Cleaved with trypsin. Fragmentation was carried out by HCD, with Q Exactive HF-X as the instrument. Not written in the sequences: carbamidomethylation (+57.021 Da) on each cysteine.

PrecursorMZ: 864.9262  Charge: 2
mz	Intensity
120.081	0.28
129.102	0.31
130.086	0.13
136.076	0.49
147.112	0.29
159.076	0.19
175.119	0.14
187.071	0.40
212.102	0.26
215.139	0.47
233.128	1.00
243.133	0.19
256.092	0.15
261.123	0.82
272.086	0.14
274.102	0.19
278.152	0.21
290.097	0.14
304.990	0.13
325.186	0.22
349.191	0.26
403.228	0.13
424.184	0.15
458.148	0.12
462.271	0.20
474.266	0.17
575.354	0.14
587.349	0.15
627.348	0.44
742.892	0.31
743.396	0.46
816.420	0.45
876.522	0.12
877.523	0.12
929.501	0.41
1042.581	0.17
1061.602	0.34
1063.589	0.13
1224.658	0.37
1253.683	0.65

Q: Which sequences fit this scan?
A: DASSDPNLLNDLANAAK
P(correct): 0.99

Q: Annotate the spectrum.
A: {"y12": 1253.683, "y8": 816.420, "y12^2+": 627.348, "y9": 929.501, "b2": 187.071, "y1-18": 129.102, "y1": 147.112, "internal-PNL": 325.186, "a2": 159.076, "b3": 274.102, "y5": 474.266, "y10": 1042.581, "y6": 587.349, "b3-18": 256.092, "internal-SSD-18": 272.086, "internal-SSD": 290.097, "y4": 403.228, "y1-17": 130.086, "b5-18": 458.148}

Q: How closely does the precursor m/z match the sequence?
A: Calc. m/z 864.9236, error +3.0 ppm.